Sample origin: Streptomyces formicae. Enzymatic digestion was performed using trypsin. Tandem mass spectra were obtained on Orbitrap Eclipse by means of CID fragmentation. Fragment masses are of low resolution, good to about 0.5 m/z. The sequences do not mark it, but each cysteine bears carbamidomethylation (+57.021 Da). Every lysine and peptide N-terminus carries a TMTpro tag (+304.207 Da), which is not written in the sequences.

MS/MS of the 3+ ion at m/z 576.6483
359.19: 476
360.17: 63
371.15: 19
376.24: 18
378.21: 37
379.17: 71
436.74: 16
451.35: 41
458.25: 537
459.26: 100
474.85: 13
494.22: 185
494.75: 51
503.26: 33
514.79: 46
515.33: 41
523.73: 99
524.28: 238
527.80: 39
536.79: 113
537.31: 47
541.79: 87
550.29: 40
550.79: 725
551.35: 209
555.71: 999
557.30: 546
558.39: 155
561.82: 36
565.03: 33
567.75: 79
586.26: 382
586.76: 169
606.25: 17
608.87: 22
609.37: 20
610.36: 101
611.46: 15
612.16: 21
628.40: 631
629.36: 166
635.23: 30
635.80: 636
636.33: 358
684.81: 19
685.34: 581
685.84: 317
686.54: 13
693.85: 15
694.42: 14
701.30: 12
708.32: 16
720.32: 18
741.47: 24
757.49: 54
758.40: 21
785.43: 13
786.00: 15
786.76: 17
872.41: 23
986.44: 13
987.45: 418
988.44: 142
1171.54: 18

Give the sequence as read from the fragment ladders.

The precursor ion (m/z 576.6483, charge 3+) has a neutral mass of 1726.923 Da.

y series read C-terminus first; origin at water plus a proton (19.018):
y(n) 359.19: +340.17 = a gap, not read here
y(n) 458.25: +99.06 = V
y(n) 557.30: +99.05 = V
y(n) 628.40: +71.10 = A
y(n) 741.47: +113.07 = L/I
Step from the final y ion to the whole peptide (MH+): 986.46 = a gap, not read here

b series (read from the N-terminus; start 1.007, a proton):
b1 376.24: +375.23 = A with the terminal +304.21
b3 610.36: +234.12 = possibly A + Y, or F + S, or H + P, or M(+15.99) + S
b4 757.49: +147.13 = F
b5 872.41: +114.92 = D
b6 987.45: +115.04 = D
b8 1171.54: +184.09 = possibly A + L/I, or P + S

The steps fix A<gap 234.12>FDDLAVV<gap 340.17>, where a mass stands for residues that they leave open. Any L could be I.

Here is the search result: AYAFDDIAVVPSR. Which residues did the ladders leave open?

- YA: calculated 234.100, observed 234.12
- PSR: calculated 340.186, observed 340.17
Calculated mass 1726.921 Da; observed 1726.923 Da.

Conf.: 99%
Assigned peaks: y(3) at 359.19; y(3) isotope at 360.17; b(1) at 376.24; y(4) at 458.25; y(4) isotope at 459.26; b(6)++ at 494.22; b(7)-H2O++ at 541.79; b(7)++ at 550.79; y(5) at 557.30; y(5) isotope at 558.39; b(8)++ at 586.26; b(3) at 610.36; b(3) isotope at 611.46; y(6) at 628.40; y(6) isotope at 629.36; b(9)++ at 635.80; b(10)++ at 685.34; y(7) at 741.47; b(4) at 757.49; b(4) isotope at 758.40; b(5) at 872.41; b(6) at 987.45; b(6) isotope at 988.44; b(8) at 1171.54